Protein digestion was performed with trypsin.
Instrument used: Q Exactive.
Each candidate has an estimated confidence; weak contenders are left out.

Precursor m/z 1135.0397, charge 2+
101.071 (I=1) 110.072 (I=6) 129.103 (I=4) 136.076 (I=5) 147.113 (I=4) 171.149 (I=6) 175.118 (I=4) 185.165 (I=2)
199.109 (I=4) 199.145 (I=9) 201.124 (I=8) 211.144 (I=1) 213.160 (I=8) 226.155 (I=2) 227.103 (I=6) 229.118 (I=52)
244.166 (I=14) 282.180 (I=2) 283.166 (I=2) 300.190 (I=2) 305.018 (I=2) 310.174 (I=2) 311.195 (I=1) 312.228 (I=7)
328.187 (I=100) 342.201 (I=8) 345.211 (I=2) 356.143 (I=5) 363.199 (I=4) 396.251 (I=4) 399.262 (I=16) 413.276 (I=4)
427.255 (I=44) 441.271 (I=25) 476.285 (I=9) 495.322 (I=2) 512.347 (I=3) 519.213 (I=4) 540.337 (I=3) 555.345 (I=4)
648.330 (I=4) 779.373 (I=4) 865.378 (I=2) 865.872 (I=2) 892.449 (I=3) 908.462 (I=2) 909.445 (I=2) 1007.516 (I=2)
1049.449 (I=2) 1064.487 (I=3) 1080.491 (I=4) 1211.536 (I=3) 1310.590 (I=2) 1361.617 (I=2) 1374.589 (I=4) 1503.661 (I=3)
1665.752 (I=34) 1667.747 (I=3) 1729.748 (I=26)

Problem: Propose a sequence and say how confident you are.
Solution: VEVVIPEEYM[Oxidation]GDIMGDITSR
Confidence: 0.90
Alternatives: VEVVIPEEYMGDIM[Oxidation]GDITSR (0.10)

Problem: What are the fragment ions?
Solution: 136.076 -> immonium Y, 171.149 -> internal-VV-CO, 175.118 -> y1, 185.165 -> internal-VI-CO, 199.109 -> internal-PE-CO, 199.145 -> internal-VV, 201.124 -> a2, 211.144 -> internal-IP, 213.160 -> internal-VI, 227.103 -> internal-PE, 229.118 -> b2, 300.190 -> a3, 310.174 -> b3-H2O, 312.228 -> internal-VVI, 328.187 -> b3, 356.143 -> internal-PEE, 363.199 -> y3, 399.262 -> a4, 427.255 -> b4, 441.271 -> internal-EVVI, 476.285 -> y4, 512.347 -> a5, 540.337 -> b5, 648.330 -> y6, 779.373 -> y7, 865.378 -> y15^2, 865.872 -> y15^2 iso1, 892.449 -> y8, 1064.487 -> y10, 1211.536 -> y11, 1374.589 -> y12, 1503.661 -> y13, 1665.752 -> y15-CH4SO, 1729.748 -> y15

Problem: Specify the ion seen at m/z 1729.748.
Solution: The ion observed at m/z 1729.748 is y15. It represents the last 15 residues (PEEYMGDIMGDITSR), charge 1+.